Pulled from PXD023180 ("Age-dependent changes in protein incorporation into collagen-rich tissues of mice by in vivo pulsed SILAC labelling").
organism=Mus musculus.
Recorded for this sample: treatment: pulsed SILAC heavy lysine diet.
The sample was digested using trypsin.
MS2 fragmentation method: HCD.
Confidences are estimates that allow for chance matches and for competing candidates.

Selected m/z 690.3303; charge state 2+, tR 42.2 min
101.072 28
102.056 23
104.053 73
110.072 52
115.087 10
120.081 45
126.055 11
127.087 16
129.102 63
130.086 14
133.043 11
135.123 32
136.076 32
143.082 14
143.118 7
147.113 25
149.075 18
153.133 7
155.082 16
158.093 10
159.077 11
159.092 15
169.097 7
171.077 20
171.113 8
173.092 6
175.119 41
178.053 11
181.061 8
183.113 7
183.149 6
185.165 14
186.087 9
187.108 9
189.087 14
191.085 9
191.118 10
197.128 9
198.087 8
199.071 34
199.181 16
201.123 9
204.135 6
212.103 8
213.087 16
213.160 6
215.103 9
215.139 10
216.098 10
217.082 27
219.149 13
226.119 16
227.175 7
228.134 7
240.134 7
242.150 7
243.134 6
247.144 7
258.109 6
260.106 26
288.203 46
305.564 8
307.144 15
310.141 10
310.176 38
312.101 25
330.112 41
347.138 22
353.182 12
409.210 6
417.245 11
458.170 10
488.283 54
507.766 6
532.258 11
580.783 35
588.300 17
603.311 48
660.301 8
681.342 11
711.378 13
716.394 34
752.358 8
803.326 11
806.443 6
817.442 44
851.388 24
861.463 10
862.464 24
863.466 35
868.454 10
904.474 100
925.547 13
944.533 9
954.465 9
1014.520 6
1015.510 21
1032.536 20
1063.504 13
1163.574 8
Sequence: ESMQSTLDAEIR [confident]
Modifications: none; Molecular formula: C55H94N16O23S; Calculated mass: 1378.6398 Da; Backbone bonds with an ion: 10 of 11; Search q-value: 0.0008; Cleavage: one end was not made by the enzyme; Stretches of unproven order: E1-S2
Peak identities:
m/z 101.07: Q immonium
m/z 102.06: a1
m/z 104.05: M immonium
m/z 158.09: y1-NH3
m/z 175.12: y1
m/z 189.09: a2
m/z 199.07: b2-H2O
m/z 217.08: b2
m/z 288.20: y2
m/z 330.11: b3-H2O
m/z 347.14: int(SMQ)
m/z 417.25: y3
m/z 458.17: b4-H2O
m/z 488.28: y4
m/z 507.77: y9-H2O++
m/z 603.31: y5
m/z 716.39: y6
m/z 817.44: y7
m/z 904.47: y8
m/z 1014.52: y9-H2O
m/z 1015.51: y9-NH3
m/z 1032.54: y9
m/z 1163.57: y10